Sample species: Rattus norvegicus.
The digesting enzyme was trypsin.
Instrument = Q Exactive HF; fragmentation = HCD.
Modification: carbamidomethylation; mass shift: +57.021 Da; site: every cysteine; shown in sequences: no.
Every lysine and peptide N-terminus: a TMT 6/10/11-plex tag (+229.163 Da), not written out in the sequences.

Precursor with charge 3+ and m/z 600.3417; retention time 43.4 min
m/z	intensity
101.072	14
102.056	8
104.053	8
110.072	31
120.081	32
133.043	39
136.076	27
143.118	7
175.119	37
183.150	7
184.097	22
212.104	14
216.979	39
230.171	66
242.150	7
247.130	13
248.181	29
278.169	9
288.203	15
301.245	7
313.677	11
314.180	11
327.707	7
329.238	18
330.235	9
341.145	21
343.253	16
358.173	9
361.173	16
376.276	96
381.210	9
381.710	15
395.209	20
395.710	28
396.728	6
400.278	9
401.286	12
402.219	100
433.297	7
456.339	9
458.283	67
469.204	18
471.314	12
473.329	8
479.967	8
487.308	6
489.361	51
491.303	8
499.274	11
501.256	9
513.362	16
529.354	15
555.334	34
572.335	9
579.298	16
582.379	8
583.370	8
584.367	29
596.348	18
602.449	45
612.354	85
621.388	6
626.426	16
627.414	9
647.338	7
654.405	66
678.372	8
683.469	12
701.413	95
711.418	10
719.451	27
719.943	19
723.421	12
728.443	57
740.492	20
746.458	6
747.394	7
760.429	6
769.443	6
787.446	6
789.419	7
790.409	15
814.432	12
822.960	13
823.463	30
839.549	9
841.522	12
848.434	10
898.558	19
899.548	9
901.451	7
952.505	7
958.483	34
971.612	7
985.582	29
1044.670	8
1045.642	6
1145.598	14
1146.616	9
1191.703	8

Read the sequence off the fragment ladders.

The precursor m/z of 600.3417 at charge 3+ translates to a neutral mass of 1798.003 Da.

y ladder, starting at 19.018 for water plus a proton, read from the C-terminus:
y1 175.119: +156.101 = R
y2 288.203: +113.084 = L/I
y3 401.286: +113.083 = L/I
y4 529.354: +128.068 = Q
y6 728.443: +199.089 = possibly A + Q (order not shown)
y7 841.522: +113.079 = L/I
y8 898.558: +57.036 = G
y9 985.582: +87.024 = S
y10 1145.598: +160.016 = C(+57.02)
Between the last y ion and the whole peptide (MH+): 653.41 = an unresolved gap

b series read N-terminus first; origin at a proton (1.007):
b1 329.238: +328.231 = V with the terminal +229.16
b2 458.283: +129.045 = E
b3 555.334: +97.051 = P
b4 654.405: +99.071 = V
b5 814.432: +160.027 = C(+57.02)
b6 901.451: +87.019 = S
b7 958.483: +57.032 = G

These steps get as far as VEPVCSGL[199.089]QLLR, leaving the gaps open. Any L could be I.

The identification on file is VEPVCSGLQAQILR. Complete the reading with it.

QA accounts for the 199.089 gap (calc. 199.096).
Whole peptide: calculated 1797.997 Da, measured 1798.003.

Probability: 99%
Peak assignments:
m/z 101.07: imm. Q
m/z 102.06: imm. E
m/z 133.04: imm. C(cam)
m/z 175.12: y1
m/z 230.17: whole tag
m/z 288.20: y2
m/z 301.25: a1
m/z 329.24: b1
m/z 401.29: y3
m/z 458.28: b2
m/z 529.35: y4
m/z 555.33: b3
m/z 654.41: b4
m/z 711.42: y6-NH3
m/z 728.44: y6
m/z 814.43: b5
m/z 841.52: y7
m/z 898.56: y8
m/z 901.45: b6
m/z 958.48: b7
m/z 985.58: y9
m/z 1145.60: y10